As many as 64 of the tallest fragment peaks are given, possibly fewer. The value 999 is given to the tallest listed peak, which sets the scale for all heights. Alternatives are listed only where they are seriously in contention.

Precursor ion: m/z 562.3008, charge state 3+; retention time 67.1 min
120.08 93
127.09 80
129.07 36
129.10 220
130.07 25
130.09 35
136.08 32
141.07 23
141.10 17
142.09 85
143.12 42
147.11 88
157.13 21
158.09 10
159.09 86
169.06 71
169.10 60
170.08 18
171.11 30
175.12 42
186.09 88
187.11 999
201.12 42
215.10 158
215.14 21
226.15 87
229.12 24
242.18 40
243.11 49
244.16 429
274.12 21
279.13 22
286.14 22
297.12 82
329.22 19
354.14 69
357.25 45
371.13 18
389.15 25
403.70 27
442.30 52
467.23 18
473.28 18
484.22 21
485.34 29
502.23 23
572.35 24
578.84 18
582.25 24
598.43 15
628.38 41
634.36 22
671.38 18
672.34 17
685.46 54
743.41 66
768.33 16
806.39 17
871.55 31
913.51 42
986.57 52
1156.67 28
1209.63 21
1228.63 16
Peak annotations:
- 147.11: y1
- 244.16: y2
- 357.25: y3
- 485.34: y4
- 598.43: y5
- 685.46: y6
- 871.55: y7
- 986.57: y8
- 1156.67: y10
- 578.84: y10 2+
- 671.38: y12 2+
- 215.10: b2
- 129.10: y1-H2O
- 130.09: y1-NH3
- 226.15: y2-H2O
- 634.36: y11-NH3 2+
- 187.11: a2
- 143.12: internal-GL-CO
- 158.09: internal-GQ-CO
- 171.11: internal-GL
- 186.09: internal-GQ
- 201.12: internal-SL
- 229.12: internal-VE
- 242.18: internal-LK
- 243.11: internal-GQG
- 274.12: internal-WS
- 286.14: internal-VEG
- 329.22: internal-SLK
- 371.13: internal-DWS-H2O
- 389.15: internal-DWS
- 442.30: internal-SLKI
- 502.23: internal-LDWS
- 159.09: imm W
Candidates, best first:
1. DVEGQGLDWSLKIPK (confidence 0.99)
PTMs: none
Precursor mass error: -1.6 ppm
Bond coverage: 11 of 14
Species: Homo sapiens
Measured neutral mass: 1683.881 Da

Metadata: Derived from Homo sapiens. Experimental condition: clinical group: rheumatoid arthritis; material: CD4+ T cells; treatment: tocilizumab; time: 4 months; method: LC-MS/MS Q Exactive. How were the ions fragmented? By HCD.